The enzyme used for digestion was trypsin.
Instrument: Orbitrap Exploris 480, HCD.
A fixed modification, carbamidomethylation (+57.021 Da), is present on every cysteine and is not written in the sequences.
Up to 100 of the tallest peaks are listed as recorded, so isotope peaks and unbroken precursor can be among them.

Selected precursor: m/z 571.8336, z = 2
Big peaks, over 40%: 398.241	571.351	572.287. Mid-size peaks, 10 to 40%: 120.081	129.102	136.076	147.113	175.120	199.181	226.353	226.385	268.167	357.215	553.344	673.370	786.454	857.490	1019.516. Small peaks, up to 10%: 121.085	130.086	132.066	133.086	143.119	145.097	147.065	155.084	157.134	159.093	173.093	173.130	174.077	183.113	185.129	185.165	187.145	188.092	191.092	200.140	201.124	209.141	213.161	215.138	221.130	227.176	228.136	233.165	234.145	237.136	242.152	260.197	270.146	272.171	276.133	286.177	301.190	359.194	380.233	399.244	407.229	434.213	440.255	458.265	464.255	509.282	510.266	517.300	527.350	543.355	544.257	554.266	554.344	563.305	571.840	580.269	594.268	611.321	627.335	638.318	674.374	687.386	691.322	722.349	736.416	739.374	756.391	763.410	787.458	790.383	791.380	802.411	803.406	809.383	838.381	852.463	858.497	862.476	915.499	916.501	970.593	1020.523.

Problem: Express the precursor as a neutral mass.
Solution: With 1.00728 as the proton mass, (m/z − 1.00728) × 2 = 1141.653 Da.

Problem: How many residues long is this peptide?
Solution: It has 11 residues.

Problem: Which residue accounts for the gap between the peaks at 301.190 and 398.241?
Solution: The two peaks differ by 97.051; this matches proline (P), residue mass 97.053.

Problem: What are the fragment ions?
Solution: 120.081 is imm F | 121.085 is imm F iso1 | 129.102 is y1-H2O | 130.086 is y1-NH3 | 145.097 is a2 | 147.113 is y1 | 155.084 is b2-H2O | 173.093 is b2 | 268.167 is b3-H2O | 286.177 is b3 | 301.190 is y3 | 357.215 is b4 | 380.233 is y4-H2O | 398.241 is y4 | 399.244 is y4 iso1 | 673.370 is y6 | 674.374 is y6 iso1 | 786.454 is y7 | 787.458 is y7 iso1 | 857.490 is y8 | 858.497 is y8 iso1

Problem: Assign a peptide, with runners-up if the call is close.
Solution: ATLAIFQPPGK
Est. probability: 0.99
Not ruled out: none
Probable co-eluting peptide: LLHDQVGVIQFGPYK, charge 3, m/z 571.98; its peaks: 227.176 is b2 | 407.229 is y3 | 464.255 is y4 | 611.321 is y5 | 763.410 is b7 | 852.463 is y7 | 862.476 is b8